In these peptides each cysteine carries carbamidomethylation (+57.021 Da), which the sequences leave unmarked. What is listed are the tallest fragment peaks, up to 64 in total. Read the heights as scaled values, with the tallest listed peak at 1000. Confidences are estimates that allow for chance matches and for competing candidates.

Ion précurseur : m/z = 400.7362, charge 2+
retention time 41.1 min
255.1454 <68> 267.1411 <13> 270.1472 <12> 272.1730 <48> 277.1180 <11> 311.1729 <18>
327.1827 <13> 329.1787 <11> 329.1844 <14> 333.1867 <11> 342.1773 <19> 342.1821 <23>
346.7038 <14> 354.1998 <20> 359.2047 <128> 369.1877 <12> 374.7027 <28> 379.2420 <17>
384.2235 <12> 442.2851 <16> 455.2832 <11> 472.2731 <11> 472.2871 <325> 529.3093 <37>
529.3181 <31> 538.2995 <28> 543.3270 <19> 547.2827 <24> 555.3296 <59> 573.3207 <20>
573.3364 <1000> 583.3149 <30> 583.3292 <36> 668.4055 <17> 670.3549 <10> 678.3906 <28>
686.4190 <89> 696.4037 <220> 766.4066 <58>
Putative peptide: NLTLSPR, 0.99
Calculated monoisotopic mass: 799.4552 Da | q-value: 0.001 | Residues whose order the peaks leave open: P6-R7
Peak assignments: 573.3364 [y5]; 472.2871 [y4]; 359.2047 [y3]; 686.4190 [y6]; 255.1454 [y2-NH3]; 555.3296 [y5-H2O]; 272.1730 [y2]; 342.1773 [y3-NH3]; 311.1729 [b3-H2O]; 668.4055 [y6-H2O]; 329.1844 [b3]

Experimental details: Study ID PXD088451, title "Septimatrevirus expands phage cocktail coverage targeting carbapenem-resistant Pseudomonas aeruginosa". Proteolytic enzyme: trypsin. Instrument | timsTOF HT.